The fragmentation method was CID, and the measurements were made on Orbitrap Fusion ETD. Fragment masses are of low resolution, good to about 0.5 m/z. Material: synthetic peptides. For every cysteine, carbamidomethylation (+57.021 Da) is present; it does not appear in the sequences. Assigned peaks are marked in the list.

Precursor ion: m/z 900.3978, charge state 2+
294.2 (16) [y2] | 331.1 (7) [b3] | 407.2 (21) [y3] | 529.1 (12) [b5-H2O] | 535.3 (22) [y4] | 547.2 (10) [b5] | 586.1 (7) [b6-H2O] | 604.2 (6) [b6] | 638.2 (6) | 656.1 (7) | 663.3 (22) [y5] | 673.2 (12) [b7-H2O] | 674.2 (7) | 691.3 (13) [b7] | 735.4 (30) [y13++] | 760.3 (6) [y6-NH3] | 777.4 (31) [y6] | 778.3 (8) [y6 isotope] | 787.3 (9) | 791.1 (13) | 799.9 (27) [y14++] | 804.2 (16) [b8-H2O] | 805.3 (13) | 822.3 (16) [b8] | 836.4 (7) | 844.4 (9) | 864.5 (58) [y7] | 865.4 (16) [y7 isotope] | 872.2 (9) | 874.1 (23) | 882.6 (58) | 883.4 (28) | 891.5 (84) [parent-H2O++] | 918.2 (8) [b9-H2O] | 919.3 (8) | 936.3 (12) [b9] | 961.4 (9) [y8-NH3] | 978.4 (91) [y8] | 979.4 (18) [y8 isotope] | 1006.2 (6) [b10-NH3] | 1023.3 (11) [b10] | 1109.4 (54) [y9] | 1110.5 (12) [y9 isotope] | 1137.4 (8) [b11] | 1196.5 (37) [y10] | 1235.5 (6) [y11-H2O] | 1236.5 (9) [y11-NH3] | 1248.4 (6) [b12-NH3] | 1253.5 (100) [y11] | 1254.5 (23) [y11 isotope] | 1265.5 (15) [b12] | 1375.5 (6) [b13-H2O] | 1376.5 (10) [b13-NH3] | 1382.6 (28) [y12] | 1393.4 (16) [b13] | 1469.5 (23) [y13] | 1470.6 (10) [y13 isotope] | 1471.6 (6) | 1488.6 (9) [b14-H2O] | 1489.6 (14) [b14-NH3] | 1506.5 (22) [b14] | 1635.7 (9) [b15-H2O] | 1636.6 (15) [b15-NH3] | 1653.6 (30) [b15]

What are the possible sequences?
SNESEGSMNSNQQLFK
Chance of being right: 0.99